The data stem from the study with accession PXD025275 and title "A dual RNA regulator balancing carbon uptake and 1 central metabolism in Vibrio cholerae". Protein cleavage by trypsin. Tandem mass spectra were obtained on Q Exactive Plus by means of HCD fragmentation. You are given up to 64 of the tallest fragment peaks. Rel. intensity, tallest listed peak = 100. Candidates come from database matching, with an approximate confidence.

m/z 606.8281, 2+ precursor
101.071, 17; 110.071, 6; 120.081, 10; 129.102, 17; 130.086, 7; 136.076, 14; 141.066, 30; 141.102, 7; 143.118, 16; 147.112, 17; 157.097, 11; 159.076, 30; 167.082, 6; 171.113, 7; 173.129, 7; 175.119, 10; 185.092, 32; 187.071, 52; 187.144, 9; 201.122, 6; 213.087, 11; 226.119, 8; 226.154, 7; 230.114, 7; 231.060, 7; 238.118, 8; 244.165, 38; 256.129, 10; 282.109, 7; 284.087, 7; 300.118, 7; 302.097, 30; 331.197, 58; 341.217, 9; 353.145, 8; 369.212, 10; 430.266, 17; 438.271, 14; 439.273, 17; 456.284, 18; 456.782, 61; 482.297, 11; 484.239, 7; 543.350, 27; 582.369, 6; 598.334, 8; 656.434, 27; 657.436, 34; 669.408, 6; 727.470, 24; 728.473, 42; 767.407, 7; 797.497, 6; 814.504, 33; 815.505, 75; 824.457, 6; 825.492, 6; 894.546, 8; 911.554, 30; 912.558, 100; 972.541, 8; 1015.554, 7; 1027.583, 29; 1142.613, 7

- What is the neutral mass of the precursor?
  M = (m/z − 1.00728) × 2 = 1211.642 Da.

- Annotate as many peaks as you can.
  147.11: y1 +K, 244.17: y2 +P, 331.20: y3 +S, 430.27: y4 +V, 543.35: y5 +L, 656.43: y6 +L, 727.47: y7 +A, 814.50: y8 +S, 911.55: y9 +P, 456.28: y9²⁺, 187.07: b2 +AD, 302.10: b3 +D, 129.10: y1-H2O, 130.09: y1-NH3, 226.15: y2-H2O, 284.09: b3-H2O, 159.08: a2, 238.12: internal-PSA-H2O, 256.13: internal-PSA, 282.11: internal-DPS-H2O, 300.12: internal-DPS, 369.21: internal-PSAL, 482.30: internal-PSALL

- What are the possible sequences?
  ADDPSALLVSPK
Reliability: 0.99

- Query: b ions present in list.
  b2 and b3.

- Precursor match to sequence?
  The theoretical m/z is 606.8272, which gives an error of +1.5 ppm.